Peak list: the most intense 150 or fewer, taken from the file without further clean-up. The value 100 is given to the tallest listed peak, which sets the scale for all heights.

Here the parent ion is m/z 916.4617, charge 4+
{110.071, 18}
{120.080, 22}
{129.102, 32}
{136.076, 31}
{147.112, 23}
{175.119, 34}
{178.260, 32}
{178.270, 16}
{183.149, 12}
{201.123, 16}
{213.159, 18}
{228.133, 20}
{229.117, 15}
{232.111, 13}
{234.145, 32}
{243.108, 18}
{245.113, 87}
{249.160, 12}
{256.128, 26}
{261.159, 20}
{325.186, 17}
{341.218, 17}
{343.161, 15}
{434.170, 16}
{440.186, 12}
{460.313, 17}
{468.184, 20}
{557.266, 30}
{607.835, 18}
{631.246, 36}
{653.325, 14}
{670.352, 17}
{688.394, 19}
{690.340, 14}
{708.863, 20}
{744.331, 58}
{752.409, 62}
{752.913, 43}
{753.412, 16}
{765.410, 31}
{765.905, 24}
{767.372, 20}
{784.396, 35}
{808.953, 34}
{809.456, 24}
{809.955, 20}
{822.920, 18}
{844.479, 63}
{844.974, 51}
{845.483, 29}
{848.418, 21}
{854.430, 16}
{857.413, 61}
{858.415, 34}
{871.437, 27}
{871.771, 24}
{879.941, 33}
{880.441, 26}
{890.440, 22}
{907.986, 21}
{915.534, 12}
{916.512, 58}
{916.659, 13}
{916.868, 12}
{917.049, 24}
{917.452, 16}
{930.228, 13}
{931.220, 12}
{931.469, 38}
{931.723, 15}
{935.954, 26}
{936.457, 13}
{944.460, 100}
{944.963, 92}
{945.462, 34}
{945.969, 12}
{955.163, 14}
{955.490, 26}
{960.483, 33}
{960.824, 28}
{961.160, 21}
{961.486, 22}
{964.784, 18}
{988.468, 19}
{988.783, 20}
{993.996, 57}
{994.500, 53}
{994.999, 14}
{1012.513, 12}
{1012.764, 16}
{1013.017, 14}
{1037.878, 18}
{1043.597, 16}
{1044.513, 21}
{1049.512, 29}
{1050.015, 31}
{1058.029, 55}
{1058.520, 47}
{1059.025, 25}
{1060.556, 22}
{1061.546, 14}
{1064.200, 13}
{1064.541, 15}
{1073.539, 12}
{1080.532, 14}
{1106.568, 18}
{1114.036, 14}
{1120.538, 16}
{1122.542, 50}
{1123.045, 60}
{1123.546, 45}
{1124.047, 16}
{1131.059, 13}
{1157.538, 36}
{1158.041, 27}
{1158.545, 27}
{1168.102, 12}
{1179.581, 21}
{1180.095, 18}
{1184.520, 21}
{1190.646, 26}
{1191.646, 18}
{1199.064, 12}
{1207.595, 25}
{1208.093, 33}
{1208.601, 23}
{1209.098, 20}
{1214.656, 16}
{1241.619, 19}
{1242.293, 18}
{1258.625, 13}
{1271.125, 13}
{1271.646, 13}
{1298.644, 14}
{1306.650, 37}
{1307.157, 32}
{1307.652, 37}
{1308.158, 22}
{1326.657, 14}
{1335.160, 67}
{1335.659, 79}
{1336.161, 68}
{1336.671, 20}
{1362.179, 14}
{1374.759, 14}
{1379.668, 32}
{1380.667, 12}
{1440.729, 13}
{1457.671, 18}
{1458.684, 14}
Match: NQSNLINPLGPTGLEQVENDISDQVTVAGSGSRPR
Conf.: 99%
Alternative assignments: none close
Formula: C152H252N48O57 | Mass error: -3.2 ppm | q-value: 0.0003 | Organism: Saccharomyces cerevisiae | Residues whose order the peaks leave open: N1-Q2, S3-L5, P8-L9, P11-T12, G13-L14, S22-D23, Q24-P34
Identified fragments: 175.12 is y1, 228.13 is internal VAG, 243.11 is b2, 256.13 is internal GPT, 325.19 is internal INP, 341.22 is internal NLI, 343.16 is internal VEN, 557.27 is b5, 607.84 is y12++, 653.33 is b6-NH3, 670.35 is b6, 708.86 is y14++, 765.41 is y15++, 765.91 is y15++ isotope, 767.37 is b7-NH3, 784.40 is b7, 822.92 is y16++, 871.44 is y25+++, 871.77 is y25+++ isotope, 879.94 is y17++, 880.44 is y17++ isotope, 890.44 is y26+++, 935.95 is y18-NH3++, 936.46 is y18-NH3++ isotope, 944.46 is y18++, 944.96 is y18++ isotope, 945.46 is y18++ 2nd isotope, 945.97 is y18++ 3rd isotope, 960.48 is y28+++, 960.82 is y28+++ isotope, 961.16 is y28+++ 2nd isotope, 961.49 is y28+++ 3rd isotope, 994.00 is y19++, 994.50 is y19++ isotope, 995.00 is y19++ 2nd isotope, 1049.51 is y20-NH3++, 1050.02 is y20-NH3++ isotope, 1058.03 is y20++, 1114.04 is y21-NH3++, 1122.54 is y21++, 1123.05 is y21++ isotope, 1123.55 is y21++ 2nd isotope, 1124.05 is y21++ 3rd isotope, 1207.60 is y23++, 1208.09 is y23++ isotope, 1208.60 is y23++ 2nd isotope, 1209.10 is y23++ 3rd isotope, 1214.66 is y12, 1326.66 is y26-NH3++, 1335.16 is y26++, 1335.66 is y26++ isotope, 1336.16 is y26++ 2nd isotope, 1336.67 is y26++ 3rd isotope

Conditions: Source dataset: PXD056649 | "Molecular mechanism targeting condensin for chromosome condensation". Taxon: Saccharomyces cerevisiae. Conditions of this sample: material: recombinant full-length Sgo1 with condensin holo-complex; treatment: BS3 crosslinking; extract: gel band, GluC then trypsin digest. The protein sample was treated with trypsin for digestion. Source instrument: Orbitrap Fusion Lumos.